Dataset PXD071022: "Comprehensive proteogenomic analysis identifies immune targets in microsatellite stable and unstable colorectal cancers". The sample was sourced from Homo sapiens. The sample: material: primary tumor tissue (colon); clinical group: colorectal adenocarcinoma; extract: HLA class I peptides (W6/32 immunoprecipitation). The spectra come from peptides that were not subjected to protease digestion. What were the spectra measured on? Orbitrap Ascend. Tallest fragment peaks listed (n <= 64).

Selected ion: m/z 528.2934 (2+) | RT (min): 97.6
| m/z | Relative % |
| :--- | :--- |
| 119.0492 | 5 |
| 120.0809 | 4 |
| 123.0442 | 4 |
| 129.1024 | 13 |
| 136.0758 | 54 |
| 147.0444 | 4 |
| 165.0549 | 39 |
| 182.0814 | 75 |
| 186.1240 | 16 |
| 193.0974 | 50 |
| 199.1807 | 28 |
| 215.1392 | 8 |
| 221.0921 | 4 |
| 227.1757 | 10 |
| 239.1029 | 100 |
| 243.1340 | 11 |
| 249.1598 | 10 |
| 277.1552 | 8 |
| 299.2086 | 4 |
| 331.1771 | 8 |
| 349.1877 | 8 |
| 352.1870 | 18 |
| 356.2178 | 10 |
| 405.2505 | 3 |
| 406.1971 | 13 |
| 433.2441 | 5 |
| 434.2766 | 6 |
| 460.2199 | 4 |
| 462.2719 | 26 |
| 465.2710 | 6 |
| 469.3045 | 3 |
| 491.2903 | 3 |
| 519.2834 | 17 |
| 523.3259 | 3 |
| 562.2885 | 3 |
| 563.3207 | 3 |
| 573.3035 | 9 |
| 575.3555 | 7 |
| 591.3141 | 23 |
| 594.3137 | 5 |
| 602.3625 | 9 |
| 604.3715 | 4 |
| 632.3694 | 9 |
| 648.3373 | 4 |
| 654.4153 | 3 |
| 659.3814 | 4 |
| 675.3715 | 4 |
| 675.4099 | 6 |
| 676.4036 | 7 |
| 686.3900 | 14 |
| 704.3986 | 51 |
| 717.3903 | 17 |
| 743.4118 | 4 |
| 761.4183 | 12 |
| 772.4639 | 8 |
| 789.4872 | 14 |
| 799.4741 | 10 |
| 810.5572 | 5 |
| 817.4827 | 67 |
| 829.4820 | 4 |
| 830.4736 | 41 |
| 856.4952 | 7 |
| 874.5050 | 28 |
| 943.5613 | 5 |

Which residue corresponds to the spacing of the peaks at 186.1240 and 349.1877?
That is a gap of 163.0637, so it matches tyrosine (Y) (residue mass 163.0633).

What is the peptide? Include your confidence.
GKYLELLGY (99%)

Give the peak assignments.
- y1, 182.08
- y2, 239.10
- y3, 352.19
- y4, 465.27
- y5, 594.31
- b2, 186.12
- b3, 349.19
- b4, 462.27
- b5, 591.31
- b6, 704.40
- b7, 817.48
- b8, 874.51
- y2-H2O, 221.09
- b3-H2O, 331.18
- b5-H2O, 573.30
- b6-H2O, 686.39
- b7-H2O, 799.47
- b8-H2O, 856.50
- a4, 434.28
- a5, 563.32
- a6, 676.40
- a7, 789.49
- p-H2O(2+), 519.28
- internal LL-CO, 199.18
- internal LE-CO, 215.14
- internal LL, 227.18
- internal LE, 243.13
- internal YL-CO, 249.16
- internal YL, 277.16
- internal LEL, 356.22
- internal KYL, 405.25
- internal YLE, 406.20
- internal LELL, 469.30
- Imm-Y, 136.08